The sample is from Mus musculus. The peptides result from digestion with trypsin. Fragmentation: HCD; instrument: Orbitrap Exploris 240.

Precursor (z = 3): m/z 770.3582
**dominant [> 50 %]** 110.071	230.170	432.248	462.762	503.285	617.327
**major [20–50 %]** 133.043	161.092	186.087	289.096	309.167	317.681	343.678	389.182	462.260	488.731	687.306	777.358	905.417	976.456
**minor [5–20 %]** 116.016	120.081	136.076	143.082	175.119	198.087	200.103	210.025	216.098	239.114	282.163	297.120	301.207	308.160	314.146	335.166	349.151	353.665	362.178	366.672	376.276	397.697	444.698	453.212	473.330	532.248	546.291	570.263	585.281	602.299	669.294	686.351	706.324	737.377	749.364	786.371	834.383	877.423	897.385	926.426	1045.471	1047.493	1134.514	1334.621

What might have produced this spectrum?
[TMT6plex]-AMANC[Carbamidomethyl]QAAQGQYVHTGSSGAA, probability 99%

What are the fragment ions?
161.092 (y2 +AA); 687.306 (y8); 786.371 (y9 +V); 1134.514 (y12 +GQY); 301.207 (b1 +[TMT6plex]-A); 432.248 (b2 +M); 503.285 (b3 +A); 617.327 (b4 +N); 777.358 (b5 +C[Carbamidomethyl]); 905.417 (b6 +Q); 976.456 (b7 +A); 1047.493 (b8 +A); 143.082 (y2-H2O); 200.103 (y3-H2O); 669.294 (y8-H2O); 749.364 (a5); 877.423 (a6); 198.087 (SGA-H2O internal); 216.098 (SGA internal); 314.146 (QGQ internal); 349.151 (GQY internal); 110.071 (imm. H); 133.043 (imm. C(cam)); 136.076 (imm. Y); 230.170 (intact tag)